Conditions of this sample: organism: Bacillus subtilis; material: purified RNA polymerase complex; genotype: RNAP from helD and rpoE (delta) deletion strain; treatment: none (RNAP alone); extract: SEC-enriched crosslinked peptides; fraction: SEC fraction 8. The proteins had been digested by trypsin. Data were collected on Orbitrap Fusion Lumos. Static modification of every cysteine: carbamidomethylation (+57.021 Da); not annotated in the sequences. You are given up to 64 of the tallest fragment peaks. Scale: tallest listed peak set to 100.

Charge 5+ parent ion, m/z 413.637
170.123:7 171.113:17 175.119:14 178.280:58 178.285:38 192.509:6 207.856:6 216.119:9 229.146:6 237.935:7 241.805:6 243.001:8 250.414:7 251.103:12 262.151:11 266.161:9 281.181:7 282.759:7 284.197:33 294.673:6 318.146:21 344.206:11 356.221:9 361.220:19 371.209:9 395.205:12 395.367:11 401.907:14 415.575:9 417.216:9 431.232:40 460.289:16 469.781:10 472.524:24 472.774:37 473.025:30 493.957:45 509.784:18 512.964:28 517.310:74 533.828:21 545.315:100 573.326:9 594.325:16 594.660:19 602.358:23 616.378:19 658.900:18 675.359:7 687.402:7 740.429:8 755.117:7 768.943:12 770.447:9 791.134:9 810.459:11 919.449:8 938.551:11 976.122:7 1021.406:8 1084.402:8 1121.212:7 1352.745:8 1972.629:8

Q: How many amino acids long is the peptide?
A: Residue count: 19.

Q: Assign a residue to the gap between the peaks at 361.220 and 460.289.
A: The two peaks differ by 99.069; this matches valine (V), residue mass 99.068.

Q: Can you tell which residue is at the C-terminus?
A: The residue is arginine (R).

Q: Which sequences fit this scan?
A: IGIM[Oxidation]PGYIHKKGHVGVVSR [near certain, 99%]

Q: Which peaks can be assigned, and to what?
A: 175.119 (y1), 262.151 (y2), 361.220 (y3), 460.289 (y4), 517.310 (y5), 616.378 (y6), 810.459 (y8), 938.551 (y9), 469.781 (y9++), 533.828 (y10++), 356.221 (y10+++), 602.358 (y11++), 401.907 (y11+++), 658.900 (y12++), 740.429 (y13++), 493.957 (y13+++), 768.943 (y14++), 512.964 (y14+++), 545.315 (y15+++), 594.325 (y16+++), 171.113 (b2), 284.197 (b3), 431.232 (b4), 266.161 (internal-HK), 318.146 (internal-GIM[Oxidation]), 594.660 (y16+++ M+1)

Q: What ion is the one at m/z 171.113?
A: That's b2 at m/z 171.113, in other words the first 2 residues (IG), charge 1+.

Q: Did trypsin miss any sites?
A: 2; cleavage was missed after K10 and K11.

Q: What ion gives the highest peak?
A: You are looking at y15+++ at m/z 545.315, which corresponds to the last 15 residues (PGYIHKKGHVGVVSR), charge 3+.

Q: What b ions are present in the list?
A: b2, b3 and b4.